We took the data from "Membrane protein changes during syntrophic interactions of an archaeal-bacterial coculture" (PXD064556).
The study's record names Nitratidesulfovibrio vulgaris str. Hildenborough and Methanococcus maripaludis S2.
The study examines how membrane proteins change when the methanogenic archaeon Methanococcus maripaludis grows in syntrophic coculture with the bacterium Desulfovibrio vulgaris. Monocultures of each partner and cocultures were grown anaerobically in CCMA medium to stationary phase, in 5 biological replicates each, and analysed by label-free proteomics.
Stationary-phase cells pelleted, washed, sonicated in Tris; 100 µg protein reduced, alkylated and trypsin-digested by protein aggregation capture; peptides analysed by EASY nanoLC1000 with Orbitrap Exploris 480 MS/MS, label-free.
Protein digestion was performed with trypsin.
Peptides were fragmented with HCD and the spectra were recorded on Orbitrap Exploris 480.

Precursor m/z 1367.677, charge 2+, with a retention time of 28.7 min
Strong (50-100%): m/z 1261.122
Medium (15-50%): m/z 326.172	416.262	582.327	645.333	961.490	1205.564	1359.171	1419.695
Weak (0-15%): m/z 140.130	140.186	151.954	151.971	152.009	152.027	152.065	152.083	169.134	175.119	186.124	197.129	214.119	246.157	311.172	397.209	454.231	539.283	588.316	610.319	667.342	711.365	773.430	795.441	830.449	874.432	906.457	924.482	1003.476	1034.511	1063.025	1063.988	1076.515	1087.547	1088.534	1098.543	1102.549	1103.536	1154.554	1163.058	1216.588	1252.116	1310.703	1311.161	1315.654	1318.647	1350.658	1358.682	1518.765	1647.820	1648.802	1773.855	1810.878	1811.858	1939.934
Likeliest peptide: NVPVEAGKEYEVTIEDMGKGGDGIAR
Assignment confidence: high, 99%
Mods: none; Intensity explained: 83%; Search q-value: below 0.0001; Source protein: TRAM domain-containing protein (MMP0076, Q6M142); Location: 10-35; Order not shown by the fragments: N1-V2, G21-D22, G23-I24
Peak labels: internal VP-CO (169.134), y1 (175.119), a2 (186.124), internal VP (197.129), b2 (214.119), y2 (246.157), b3 (311.172), internal PVE (326.172), internal PVEA (397.209), y4 (416.262), internal PVEAG (454.231), b5 (539.283), a6 (582.327), y6 (588.316), b6 (610.319), y7 (645.333), b7 (667.342), y8 (773.430), b8 (795.441), y9 (830.449), b9 (924.482), y10 (961.490), y19++ (1034.511), y20++ (1063.025), y11 (1076.515), b10 (1087.547), y21++ (1098.543), y22-NH3++ (1154.554), y22++ (1163.058), y12 (1205.564), b11 (1216.588), y24-H2O++ (1252.116), y24++ (1261.122), b12 (1315.654), y13 (1318.647), prec-H2O++ (1358.682), prec-NH3++ (1359.171), y14 (1419.695), y15 (1518.765), y16 (1647.820), b16 (1773.855), y17 (1810.878), y18 (1939.934)